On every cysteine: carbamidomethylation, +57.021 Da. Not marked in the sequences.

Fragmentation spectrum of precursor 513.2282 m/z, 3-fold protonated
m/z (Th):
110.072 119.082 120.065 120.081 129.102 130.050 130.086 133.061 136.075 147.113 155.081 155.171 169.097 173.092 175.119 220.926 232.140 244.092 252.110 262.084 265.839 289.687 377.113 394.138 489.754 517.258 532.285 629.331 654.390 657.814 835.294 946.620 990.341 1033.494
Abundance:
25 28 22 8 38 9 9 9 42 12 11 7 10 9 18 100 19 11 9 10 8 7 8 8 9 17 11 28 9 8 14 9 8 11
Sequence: TCDQPGSYPGKDGR (confidence 99%)
Modifications: only the fixed ones; Calculated mass: 1536.6627 Da; Precursor mass error: +0.0 ppm; Backbone bonds with an ion: 7 of 13; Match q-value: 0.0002; Species: Arabidopsis thaliana; Precursor neutral mass: 1536.663 Da; Residues the ladder does not order: T1-C2, P5-Y8, G10-D12
Labelled peaks: 136.075 immonium Y; 175.119 y(1); 232.140 y(2); 262.084 b(2); 377.113 b(3); 517.258 y(10) 2+; 532.285 y(5); 629.331 y(6); 1033.494 y(10)

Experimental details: Source organism: Arabidopsis thaliana. Peptides were produced with trypsin as the protease.